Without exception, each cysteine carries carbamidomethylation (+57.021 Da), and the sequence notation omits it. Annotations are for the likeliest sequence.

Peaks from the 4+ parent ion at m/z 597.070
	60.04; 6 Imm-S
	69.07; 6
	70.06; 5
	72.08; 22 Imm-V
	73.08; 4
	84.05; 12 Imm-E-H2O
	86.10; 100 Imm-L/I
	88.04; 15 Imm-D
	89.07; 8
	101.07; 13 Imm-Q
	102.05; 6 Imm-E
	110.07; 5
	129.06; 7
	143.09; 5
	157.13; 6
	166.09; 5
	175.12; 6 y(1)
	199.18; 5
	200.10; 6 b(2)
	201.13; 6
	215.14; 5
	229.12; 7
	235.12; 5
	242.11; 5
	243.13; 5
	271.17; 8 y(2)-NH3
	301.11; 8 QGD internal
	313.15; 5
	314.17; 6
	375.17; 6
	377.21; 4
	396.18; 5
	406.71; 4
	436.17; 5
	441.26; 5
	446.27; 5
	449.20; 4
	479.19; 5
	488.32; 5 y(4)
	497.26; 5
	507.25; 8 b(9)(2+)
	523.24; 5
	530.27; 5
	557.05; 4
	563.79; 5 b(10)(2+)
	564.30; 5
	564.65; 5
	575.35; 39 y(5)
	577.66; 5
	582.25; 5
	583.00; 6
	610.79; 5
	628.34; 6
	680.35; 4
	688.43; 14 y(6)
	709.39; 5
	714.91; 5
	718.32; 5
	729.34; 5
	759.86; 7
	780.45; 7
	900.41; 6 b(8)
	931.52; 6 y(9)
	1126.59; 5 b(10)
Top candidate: AQGEK(carb)QSQILEAQGDAISTVLR [0.30]; else (carb)-AQGEKQSQILEAQGDAISTVLR [0.05]; else another sequence or form [0.65]

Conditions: The sample was taken from Haloferax mediterranei ATCC 33500. The sample: strain: R-4 (ATCC 33500); material: membrane fraction (detergent micelles); genotype: wild type; treatment: anaerobic with 50 mM nitrate (denitrifying); time: 6 days anaerobic incubation; medium: 20% salt water with 0.5% yeast extract; extract: Triton X-100 solubilised membrane proteins; method: reversed-phase peptide LC, positive ESI QTOF, Auto MS/MS. Cleaved with trypsin. Ion dissociation was performed by CID.